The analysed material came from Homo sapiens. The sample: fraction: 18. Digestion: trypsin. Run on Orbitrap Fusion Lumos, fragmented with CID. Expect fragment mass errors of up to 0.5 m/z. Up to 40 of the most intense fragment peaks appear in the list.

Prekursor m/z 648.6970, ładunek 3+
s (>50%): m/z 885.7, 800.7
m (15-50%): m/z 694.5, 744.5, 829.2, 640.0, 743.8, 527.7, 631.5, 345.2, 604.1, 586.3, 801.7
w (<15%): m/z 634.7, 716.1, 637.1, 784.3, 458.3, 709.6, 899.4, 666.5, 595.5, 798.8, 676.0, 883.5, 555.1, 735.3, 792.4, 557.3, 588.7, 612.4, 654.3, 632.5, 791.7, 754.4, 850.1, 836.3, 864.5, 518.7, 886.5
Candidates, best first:
1. (tmt)-IISNLDC(cam)VNEVIGIR 99%
Modified residues: a TMT 6/10/11-plex tag on the N-terminus and carbamidomethylation on C7; Molecular formula: C81[13C]4H147N22[15N]O26S; Theoretical neutral mass: 1943.0713 Da; Precursor mass error: -1.1 ppm; Cleavages seen: 5 of 14; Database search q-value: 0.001; Measured neutral mass: 1943.069 Da
Peaks accounted for: b14^2+ or b6 885.7, b12^2+ 800.7, b10^2+ 694.5, b13^2+ 829.2, b11^2+ 743.8, y3 345.2, y4 458.3, y8 899.4, y5 557.3